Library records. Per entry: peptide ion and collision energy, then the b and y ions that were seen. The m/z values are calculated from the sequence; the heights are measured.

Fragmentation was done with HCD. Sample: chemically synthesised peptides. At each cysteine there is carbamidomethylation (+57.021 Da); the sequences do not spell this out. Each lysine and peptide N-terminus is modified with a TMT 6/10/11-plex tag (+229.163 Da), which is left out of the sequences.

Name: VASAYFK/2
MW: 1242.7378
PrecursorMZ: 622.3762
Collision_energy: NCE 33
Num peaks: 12
329.239 100 b(1)
376.276 48 y(1)
400.276 52 b(2)
487.308 33 b(3)
523.344 45 y(2)
558.345 40 b(4)
686.407 35 y(3)
721.408 36 b(5)
757.445 24 y(4)
844.477 46 y(5)
868.477 18 b(6)
915.514 86 y(6)

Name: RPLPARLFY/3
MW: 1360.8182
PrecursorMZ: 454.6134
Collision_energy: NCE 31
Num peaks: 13
182.081 22 y(1)
193.639 17 b(1)^2+
298.708 10 b(3)^2+
329.150 8 y(2)
382.753 7 b(5)^2+
383.716 10 y(6)^2+
386.271 7 b(1)
460.803 5 b(6)^2+
517.345 2 b(7)^2+
598.335 3 y(4)
669.372 14 y(5)
766.425 100 y(6)
976.561 25 y(8)

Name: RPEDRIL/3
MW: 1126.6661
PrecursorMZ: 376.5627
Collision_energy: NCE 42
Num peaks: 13
132.102 22 y(1)
193.639 28 b(1)^2+
245.186 5 y(2)
306.687 28 b(3)^2+
364.200 100 b(4)^2+
371.708 4 y(6)^2+
386.271 8 b(1)
401.287 30 y(3)
442.251 7 b(5)^2+
516.314 24 y(4)
645.357 19 y(5)
727.394 18 b(4)
742.409 28 y(6)

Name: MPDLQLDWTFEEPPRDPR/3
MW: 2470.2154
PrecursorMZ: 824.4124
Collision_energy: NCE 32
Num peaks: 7
175.119 7 y(1)
272.172 100 y(2)
361.211 9 b(1)
573.290 6 b(3)
814.433 1 b(5)
1042.544 4 b(7)
1100.533 41 b(16)^2+

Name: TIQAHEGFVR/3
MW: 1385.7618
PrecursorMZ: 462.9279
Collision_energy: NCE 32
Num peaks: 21
175.119 24 y(1)
274.187 3 y(2)
331.218 16 b(1)
372.693 38 y(6)^2+
390.732 26 b(5)^2+
408.212 5 y(7)^2+
421.256 5 y(3)
444.302 43 b(2)
455.253 19 b(6)^2+
478.277 76 y(4)
483.764 16 b(7)^2+
528.783 2 y(9)^2+
557.298 9 b(8)^2+
572.361 71 b(3)
606.832 2 b(9)^2+
607.320 100 y(5)
643.398 83 b(4)
744.379 26 y(6)
780.457 2 b(5)
815.416 12 y(7)
943.474 2 y(8)

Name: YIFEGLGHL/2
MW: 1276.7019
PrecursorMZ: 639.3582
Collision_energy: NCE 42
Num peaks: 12
269.161 64 y(2)
326.182 23 y(3)
393.234 100 b(1)
439.266 2 y(4)
496.288 7 y(5)
506.318 87 b(2)
653.386 45 b(3)
772.399 1 y(7)
782.429 43 b(4)
839.450 91 b(5)
952.534 21 b(6)
1009.556 28 b(7)

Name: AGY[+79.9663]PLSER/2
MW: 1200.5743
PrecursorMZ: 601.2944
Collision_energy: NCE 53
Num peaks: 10
175.119 100 y(1)
301.207 32 b(1)
304.162 14 y(2)
358.229 89 b(2)
391.194 15 y(3)
504.278 3 y(4)
601.258 56 b(3)
698.311 1 b(4)
811.395 1 b(5)
901.382 1 y(7)

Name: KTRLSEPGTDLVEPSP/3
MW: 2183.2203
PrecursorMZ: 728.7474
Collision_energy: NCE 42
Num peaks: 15
116.071 32 y(1)
203.103 22 y(2)
300.155 13 y(3)
422.792 2 b(3)^2+
522.850 2 b(5)^2+
587.371 13 b(6)^2+
635.898 1 b(7)^2+
664.409 2 b(8)^2+
714.932 3 b(9)^2+
772.446 100 b(10)^2+
828.988 12 b(11)^2+
878.522 4 b(12)^2+
943.043 2 b(13)^2+
1173.736 1 b(6)
1543.884 2 b(10)

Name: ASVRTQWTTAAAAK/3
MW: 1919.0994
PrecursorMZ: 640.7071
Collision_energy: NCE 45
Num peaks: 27
301.207 40 b(1)
322.208 20 b(4)^2+
372.732 8 b(5)^2+
376.276 100 y(1)
388.239 48 b(2)
436.761 10 b(6)^2+
447.313 78 y(2)
487.308 51 b(3)
518.350 65 y(3)
529.801 11 b(7)^2+
580.325 13 b(8)^2+
589.387 64 y(4)
630.849 49 b(9)^2+
643.409 11 b(4)
660.424 41 y(5)
666.367 57 b(10)^2+
701.886 31 b(11)^2+
737.404 13 b(12)^2+
744.457 23 b(5)
761.472 31 y(6)
810.457 7 y(13)^2+
862.520 21 y(7)
872.515 13 b(6)
1048.599 5 y(8)
1260.690 7 b(9)
1331.727 7 b(10)
1402.764 8 b(11)

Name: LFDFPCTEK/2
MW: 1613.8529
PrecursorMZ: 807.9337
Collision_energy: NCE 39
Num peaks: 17
343.254 40 b(1)
376.276 28 y(1)
432.228 3 y(5)^2+
490.323 15 b(2)
505.318 9 y(2)
605.350 100 b(3)
606.366 37 y(3)
752.418 16 b(4)
766.397 6 y(4)
849.471 1 b(5)
863.449 37 y(5)
1009.501 2 b(6)
1010.518 20 y(6)
1110.549 1 b(7)
1125.545 4 y(7)
1239.592 1 b(8)
1272.613 4 y(8)

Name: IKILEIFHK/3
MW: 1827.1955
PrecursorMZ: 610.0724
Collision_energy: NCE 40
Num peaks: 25
257.171 26 y(2)^2+
330.705 7 y(3)^2+
343.254 14 b(1)
350.760 29 b(2)^2+
376.276 68 y(1)
387.247 1 y(4)^2+
407.302 32 b(3)^2+
463.844 31 b(4)^2+
513.335 56 y(2)
528.365 100 b(5)^2+
584.907 30 b(6)^2+
658.441 13 b(7)^2+
660.403 37 y(3)
700.512 12 b(2)
726.971 3 b(8)^2+
743.482 9 y(8)^2+
773.487 15 y(4)
813.596 9 b(3)
902.530 13 y(5)
926.680 11 b(4)
1015.614 10 y(6)
1055.723 32 b(5)
1128.698 5 y(7)
1168.807 12 b(6)
1315.875 8 b(7)

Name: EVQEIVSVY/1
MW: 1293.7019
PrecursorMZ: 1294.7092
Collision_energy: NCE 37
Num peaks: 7
359.213 38 b(1)
458.281 27 b(2)
586.340 43 b(3)
715.382 100 b(4)
828.466 33 b(5)
927.535 13 b(6)
1014.567 5 b(7)

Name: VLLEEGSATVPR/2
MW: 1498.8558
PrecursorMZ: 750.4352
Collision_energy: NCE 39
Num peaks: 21
175.119 17 y(1)
272.172 47 y(2)
329.239 100 b(1)
371.240 10 y(3)
442.323 61 b(2)
472.288 6 y(4)
543.325 6 y(5)
555.407 35 b(3)
630.357 4 y(6)
684.449 34 b(4)
687.378 40 y(7)
813.492 20 b(5)
816.421 28 y(8)
870.513 13 b(6)
945.464 24 y(9)
957.545 13 b(7)
1028.583 12 b(8)
1058.548 30 y(10)
1129.630 14 b(9)
1171.632 53 y(11)
1228.699 3 b(10)